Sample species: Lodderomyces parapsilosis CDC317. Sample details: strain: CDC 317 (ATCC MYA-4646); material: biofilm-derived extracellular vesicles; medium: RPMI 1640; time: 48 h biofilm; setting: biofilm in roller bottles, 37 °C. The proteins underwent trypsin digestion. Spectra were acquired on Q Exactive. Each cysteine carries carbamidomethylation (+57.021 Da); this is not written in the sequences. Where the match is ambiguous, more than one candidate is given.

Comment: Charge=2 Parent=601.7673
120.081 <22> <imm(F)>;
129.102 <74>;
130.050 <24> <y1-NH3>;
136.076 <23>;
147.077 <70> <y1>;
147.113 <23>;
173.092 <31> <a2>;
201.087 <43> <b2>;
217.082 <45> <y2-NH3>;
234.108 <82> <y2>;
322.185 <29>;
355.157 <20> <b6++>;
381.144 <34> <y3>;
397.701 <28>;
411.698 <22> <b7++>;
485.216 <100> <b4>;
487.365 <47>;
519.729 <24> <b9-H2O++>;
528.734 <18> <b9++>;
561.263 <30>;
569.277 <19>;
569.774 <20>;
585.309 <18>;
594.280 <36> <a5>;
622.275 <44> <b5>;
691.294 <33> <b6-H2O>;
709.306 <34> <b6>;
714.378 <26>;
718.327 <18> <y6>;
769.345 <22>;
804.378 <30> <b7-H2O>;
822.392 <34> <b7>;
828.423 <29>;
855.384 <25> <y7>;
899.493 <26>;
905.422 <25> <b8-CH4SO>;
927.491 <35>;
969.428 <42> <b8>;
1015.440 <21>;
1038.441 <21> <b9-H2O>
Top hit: AEFHHSIM(ox)SQ
How sure: firm
PTMs: oxidation on M8
Formula: C51H75N15O17S
Calculated mass: 1201.5186 Da
Mass error: +1.2 ppm
Bonds covered: 8 of 9
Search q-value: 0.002
From protein: Desmoglein-1 (DSG1, Q02413)
Protein positions: 355-364
Species: Homo sapiens
Precursor neutral mass: 1201.520 Da